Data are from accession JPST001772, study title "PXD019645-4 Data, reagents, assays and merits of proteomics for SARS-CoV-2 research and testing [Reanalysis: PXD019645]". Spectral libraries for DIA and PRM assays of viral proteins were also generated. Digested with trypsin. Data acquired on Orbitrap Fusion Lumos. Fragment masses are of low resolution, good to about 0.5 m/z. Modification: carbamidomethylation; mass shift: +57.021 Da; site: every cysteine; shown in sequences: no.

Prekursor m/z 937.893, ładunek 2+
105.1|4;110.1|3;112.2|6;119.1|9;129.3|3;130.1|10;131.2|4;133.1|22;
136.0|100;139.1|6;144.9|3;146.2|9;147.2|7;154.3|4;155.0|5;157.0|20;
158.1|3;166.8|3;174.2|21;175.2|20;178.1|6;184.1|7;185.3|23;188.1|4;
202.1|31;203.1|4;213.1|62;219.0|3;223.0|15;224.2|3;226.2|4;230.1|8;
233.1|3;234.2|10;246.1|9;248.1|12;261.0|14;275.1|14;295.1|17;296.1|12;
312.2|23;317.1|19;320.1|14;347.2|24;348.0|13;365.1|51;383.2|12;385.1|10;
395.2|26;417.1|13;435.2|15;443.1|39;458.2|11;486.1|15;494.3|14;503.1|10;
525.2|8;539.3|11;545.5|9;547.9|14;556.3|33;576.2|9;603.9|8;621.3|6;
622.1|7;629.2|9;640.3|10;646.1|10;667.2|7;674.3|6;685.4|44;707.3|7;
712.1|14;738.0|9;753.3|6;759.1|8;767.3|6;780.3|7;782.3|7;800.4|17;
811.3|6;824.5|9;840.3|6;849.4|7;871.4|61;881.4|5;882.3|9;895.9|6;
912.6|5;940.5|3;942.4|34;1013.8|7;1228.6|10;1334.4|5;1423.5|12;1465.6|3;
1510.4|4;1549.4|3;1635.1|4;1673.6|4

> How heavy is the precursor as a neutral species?
Using (m/z − 1.00728) × 2, the mass is 1873.771 Da.

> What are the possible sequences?
NSYSSCYAAADELMHR
Probability correct: 0.99

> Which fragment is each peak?
136.0 (imm Y), 871.4 (y(7)), 365.1 (b(3)), 685.4 (y(5)), 443.1 (y(3)), 942.4 (y(8)), 556.3 (y(4)), 202.1 (b(2)), 347.2 (b(3)-H2O), 312.2 (y(2)), 174.2 (a(2)), 295.1 (y(2)-NH3), 800.4 (y(6)), 435.2 (b(4)-NH3), 1423.5 (y(12)), 539.3 (b(5) or y(4)-NH3), 782.3 (y(6)-H2O), 184.1 (b(2)-H2O), 1673.6 (y(14)), 110.1 (imm H)

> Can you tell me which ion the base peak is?
The ion imm Y gives the peak at m/z 136.0; it corresponds to the immonium ion of tyrosine.

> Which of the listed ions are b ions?
b2 and b3.

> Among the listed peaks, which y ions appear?
y2, y3, y4, y5, y6, y7, y8, y12 and y14.

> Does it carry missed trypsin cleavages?
Zero.